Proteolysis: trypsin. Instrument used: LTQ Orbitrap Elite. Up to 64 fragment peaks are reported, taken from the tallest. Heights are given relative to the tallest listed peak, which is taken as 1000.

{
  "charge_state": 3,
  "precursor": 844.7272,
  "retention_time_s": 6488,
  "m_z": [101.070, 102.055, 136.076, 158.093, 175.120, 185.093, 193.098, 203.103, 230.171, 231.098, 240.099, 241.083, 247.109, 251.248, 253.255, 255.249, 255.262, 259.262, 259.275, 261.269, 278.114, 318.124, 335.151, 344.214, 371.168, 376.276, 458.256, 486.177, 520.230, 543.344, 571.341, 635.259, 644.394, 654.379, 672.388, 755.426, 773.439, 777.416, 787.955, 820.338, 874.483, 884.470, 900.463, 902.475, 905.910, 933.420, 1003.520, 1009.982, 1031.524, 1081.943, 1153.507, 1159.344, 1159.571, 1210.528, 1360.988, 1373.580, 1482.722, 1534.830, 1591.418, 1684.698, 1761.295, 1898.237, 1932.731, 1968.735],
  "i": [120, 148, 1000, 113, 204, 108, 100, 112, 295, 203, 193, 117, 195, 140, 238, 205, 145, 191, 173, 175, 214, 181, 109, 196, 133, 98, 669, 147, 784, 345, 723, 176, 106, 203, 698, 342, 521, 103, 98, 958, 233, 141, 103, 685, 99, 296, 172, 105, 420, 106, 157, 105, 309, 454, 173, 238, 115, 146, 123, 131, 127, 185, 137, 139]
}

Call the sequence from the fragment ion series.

Precursor neutral mass is 2531.160 Da (m/z 844.7272, charge state 3+).

Series: y; read from: C-terminus; start: water plus a proton (19.018):
y1 175.120: +156.102 = R
y2 335.151: +160.031 = C(+57.02)
y4 520.230: +185.079 = a gap that could be A + N, or G + Q
y5 635.259: +115.029 = D
y7 820.338: +185.079 = a gap that could be A + N, or G + Q
y8 933.420: +113.082 = L/I
y10 1153.507: +220.087 = a gap that could be G + Y
y11 1210.528: +57.021 = G
y12 1373.580: +163.052 = Y
Intact peptide (MH+) less the final y ion: 1158.59 = an open gap

b-ion series, N-terminus onward, starting at 1.007 (a proton):
b1 344.214: +343.207 = N with the terminal +229.16
b 458.256: +114.042 = tentatively N, or G + G
b 571.341: +113.085 = L/I
b 672.388: +101.047 = T
b 773.439: +101.051 = T
b 902.475: +129.036 = E
b 1031.524: +129.049 = E
b 1159.571: +128.047 = Q

That gives [+229.1629]-N{114.042}LTTEEQYG{220.087}L{185.079}D{185.079}C[+57.0215]R; these steps do not settle the rest. L is written for L/I.

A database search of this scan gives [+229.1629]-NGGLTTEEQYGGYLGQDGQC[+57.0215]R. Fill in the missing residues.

GG accounts for the 114.042 gap (calc. 114.043).
GY accounts for the 220.087 gap (calc. 220.085).
GQ accounts for the 185.079 gap (calc. 185.080).
GQ accounts for the 185.079 gap (calc. 185.080).
Total: 2531.155 Da calculated, 2531.160 Da from the precursor.

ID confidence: 0.99
Peaks accounted for: 101.070 imm Q, 102.055 imm E, 136.076 imm Y, 158.093 y1-NH3, 175.120 y1, 185.093 int(TT-H2O), 203.103 int(TT), 230.171 whole tag, 231.098 int(TE), 278.114 int(YGG), 318.124 y2-NH3, 335.151 y2, 344.214 b1, 458.256 b3, 520.230 y4, 543.344 a4, 571.341 b4, 635.259 y5, 644.394 a5, 654.379 b5-H2O, 672.388 b5, 755.426 b6-H2O, 773.439 b6, 820.338 y7, 874.483 a7, 884.470 b7-H2O, 902.475 b7, 933.420 y8, 1003.520 a8, 1031.524 b8, 1153.507 y10, 1159.571 b9, 1210.528 y11, 1373.580 y12